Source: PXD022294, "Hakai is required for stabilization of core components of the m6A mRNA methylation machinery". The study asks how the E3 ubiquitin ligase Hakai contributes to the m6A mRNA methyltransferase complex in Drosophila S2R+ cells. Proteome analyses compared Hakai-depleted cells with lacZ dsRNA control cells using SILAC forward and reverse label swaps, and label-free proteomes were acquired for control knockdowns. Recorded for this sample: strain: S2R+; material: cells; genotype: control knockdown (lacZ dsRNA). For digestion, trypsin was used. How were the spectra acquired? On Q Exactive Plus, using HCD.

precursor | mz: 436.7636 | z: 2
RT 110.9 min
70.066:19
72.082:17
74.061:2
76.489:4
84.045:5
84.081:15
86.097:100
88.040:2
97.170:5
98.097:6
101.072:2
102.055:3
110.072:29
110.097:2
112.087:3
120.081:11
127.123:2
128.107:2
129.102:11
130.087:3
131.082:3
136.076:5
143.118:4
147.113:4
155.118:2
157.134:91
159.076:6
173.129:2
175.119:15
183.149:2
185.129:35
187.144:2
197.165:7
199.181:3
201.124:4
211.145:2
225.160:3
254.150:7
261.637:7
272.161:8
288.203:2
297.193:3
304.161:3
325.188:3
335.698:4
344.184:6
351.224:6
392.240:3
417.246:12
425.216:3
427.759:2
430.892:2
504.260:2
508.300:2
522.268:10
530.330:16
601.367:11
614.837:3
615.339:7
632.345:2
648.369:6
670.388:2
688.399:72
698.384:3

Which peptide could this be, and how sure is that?
  ALSALLER, 99%

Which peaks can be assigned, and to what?
86.10 is immonium L/I | 157.13 is a2 | 688.40 is y6 | 185.13 is b2 | 530.33 is y4 | 175.12 is y1 | 417.25 is y3 | 601.37 is y5 | 272.16 is b3 | 254.15 is b3-H2O | 159.08 is SA internal | 84.05 is immonium E-H2O | 335.70 is y6-H2O^2+ | 201.12 is LS internal | 304.16 is y2 | 131.08 is SA-CO internal | 102.06 is immonium E | 325.19 is b4-H2O | 112.09 is immonium R-NH3 | 392.24 is y7-H2O^2+ | 173.13 is LS-CO internal | 670.39 is y6-H2O | 427.76 is p-H2O^2+

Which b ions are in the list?
b2 and b3.